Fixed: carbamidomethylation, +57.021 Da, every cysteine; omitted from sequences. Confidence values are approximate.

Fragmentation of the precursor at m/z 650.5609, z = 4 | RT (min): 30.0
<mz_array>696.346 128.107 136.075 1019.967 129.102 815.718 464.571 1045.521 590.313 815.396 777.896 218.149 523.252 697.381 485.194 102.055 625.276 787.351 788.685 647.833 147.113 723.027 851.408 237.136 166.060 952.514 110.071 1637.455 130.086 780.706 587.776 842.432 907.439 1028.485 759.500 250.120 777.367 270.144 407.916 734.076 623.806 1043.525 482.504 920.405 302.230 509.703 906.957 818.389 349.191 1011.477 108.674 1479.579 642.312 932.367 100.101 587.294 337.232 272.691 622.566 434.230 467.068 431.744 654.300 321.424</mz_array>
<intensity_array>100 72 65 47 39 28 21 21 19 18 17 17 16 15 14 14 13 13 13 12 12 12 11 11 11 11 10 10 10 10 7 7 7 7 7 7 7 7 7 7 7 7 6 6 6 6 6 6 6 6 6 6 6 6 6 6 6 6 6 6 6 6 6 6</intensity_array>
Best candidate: (+42.01)-LNYKPEEEYPDLSKHNNHMAK, 0.99
Modified residues: acetylation on the N-terminus; Calculated monoisotopic mass: 2598.2173 Da; Explained intensity: 62%; Bond coverage: 12 of 20; Source protein: Creatine kinase M-type (CKM, P06732); Protein's organism: Homo sapiens; Neutral mass: 2598.214 Da; Stretches of unproven order: P5-E8, L12-K14, H15-H18
Explained peaks:
  696.346 y12++
  128.107 a1
  136.075 imm Y
  1019.967 y17++
  129.102 y1-H2O
  464.571 y12+++
  590.313 y10++
  815.396 y20+++
  777.896 y13++
  218.149 y2
  523.252 b8++
  485.194 PEEE internal
  102.055 imm E
  647.833 y11++
  147.113 y1
  723.027 y18+++
  851.408 y7
  110.071 imm H
  130.086 y1-NH3
  777.367 y19+++
  270.144 b2
  818.389 b20+++
  349.191 y3
  1011.477 y17-NH3++

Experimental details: The origin of the sample is Homo sapiens. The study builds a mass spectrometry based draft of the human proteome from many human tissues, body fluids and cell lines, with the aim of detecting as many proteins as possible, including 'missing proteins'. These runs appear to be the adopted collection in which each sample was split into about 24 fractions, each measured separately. The proteins underwent trypsin digestion. The technique used to fragment the peptides was HCD.